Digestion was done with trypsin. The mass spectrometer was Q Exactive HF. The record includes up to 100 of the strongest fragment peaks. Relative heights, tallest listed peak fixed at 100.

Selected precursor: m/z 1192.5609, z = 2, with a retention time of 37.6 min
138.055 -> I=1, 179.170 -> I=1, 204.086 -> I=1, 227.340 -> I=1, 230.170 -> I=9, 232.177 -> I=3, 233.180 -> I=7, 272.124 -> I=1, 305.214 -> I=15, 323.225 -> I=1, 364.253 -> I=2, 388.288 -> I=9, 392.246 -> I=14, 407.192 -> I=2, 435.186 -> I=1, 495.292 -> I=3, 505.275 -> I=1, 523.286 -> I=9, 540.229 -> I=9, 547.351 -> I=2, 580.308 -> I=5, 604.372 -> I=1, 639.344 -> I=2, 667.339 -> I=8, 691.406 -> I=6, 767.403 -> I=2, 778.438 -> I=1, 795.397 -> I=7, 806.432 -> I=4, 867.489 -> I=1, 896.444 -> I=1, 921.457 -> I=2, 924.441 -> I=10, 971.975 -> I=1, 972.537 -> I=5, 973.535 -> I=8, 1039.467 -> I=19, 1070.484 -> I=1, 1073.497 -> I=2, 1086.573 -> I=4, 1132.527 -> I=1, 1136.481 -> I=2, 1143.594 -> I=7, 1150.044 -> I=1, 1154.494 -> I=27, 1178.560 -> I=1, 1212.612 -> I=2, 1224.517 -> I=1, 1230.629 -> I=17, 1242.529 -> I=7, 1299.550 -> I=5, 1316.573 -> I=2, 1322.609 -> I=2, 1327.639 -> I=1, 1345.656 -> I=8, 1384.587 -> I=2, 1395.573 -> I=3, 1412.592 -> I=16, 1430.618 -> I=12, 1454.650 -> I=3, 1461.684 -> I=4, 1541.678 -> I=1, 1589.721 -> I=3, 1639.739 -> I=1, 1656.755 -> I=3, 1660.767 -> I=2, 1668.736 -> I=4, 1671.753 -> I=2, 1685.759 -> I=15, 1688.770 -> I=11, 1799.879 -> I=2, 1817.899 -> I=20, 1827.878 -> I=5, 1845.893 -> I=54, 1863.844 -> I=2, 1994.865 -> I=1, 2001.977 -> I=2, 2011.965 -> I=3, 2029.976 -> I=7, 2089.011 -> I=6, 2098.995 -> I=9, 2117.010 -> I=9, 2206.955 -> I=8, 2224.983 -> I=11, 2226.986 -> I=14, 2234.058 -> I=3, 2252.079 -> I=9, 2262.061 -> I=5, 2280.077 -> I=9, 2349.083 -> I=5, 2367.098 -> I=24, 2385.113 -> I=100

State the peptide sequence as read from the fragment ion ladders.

The uncharged mass of the precursor at m/z 1192.5609 (2+) is 2383.107 Da.

y series, read from the C-terminus, beginning at water plus a proton (19.018):
y? 540.229: +521.211 = an unresolved gap
y? 972.537: +432.308 = K(+304.21)
y? 1086.573: +114.036 = N
y? 1143.594: +57.021 = G
y? 1230.629: +87.035 = S
y? 1345.656: +115.027 = D
y? 1589.721: +244.065 = maybe D + E; order not shown
Between the last y ion and the whole peptide (MH+): 794.39 = an unresolved gap

b series, reading in from the N-terminus, initial value a proton (1.007):
b1 392.246: +391.239 = S with the terminal +304.21
b2 523.286: +131.040 = M
b3 580.308: +57.022 = G
b4 667.339: +87.031 = S
b5 795.397: +128.058 = Q
b6 924.441: +129.044 = E
b7 1039.467: +115.026 = D
b8 1154.494: +115.027 = D
b? 1412.592: +258.098 = tentatively E + E

Combined: [TMTpro]-SMGSQEDDSGNK[TMTpro](521.211 Da). These steps give only the mass of each gap.

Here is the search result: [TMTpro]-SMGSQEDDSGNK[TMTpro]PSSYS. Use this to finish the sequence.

521.211 = PSSYS (calculated 521.212)
Whole peptide: calculated 2383.109 Da, measured 2383.107.

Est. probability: 0.99
Fragment matches: 272.124 (internal-PSS) | 305.214 (tag ion) | 364.253 (a1) | 392.246 (b1) | 435.186 (internal-PSSY) | 495.292 (a2) | 505.275 (b2-H2O) | 523.286 (b2) | 540.229 (y5) | 580.308 (b3) | 604.372 (internal-GNK[TMTpro]) | 639.344 (a4) | 667.339 (b4) | 691.406 (internal-SGNK[TMTpro]) | 767.403 (a5) | 795.397 (b5) | 896.444 (a6) | 924.441 (b6) | 972.537 (y6) | 1039.467 (b7) | 1086.573 (y7) | 1136.481 (b8-H2O) | 1143.594 (y8) | 1154.494 (b8) | 1212.612 (y9-H2O) | 1230.629 (y9) | 1327.639 (y10-H2O) | 1345.656 (y10) | 1384.587 (a11) | 1395.573 (b11-NH3) | 1412.592 (b11) | 1589.721 (y12) | 1827.878 (b12-NH3) | 2011.965 (b14-NH3) | 2098.995 (b15-NH3) | 2262.061 (b16-NH3)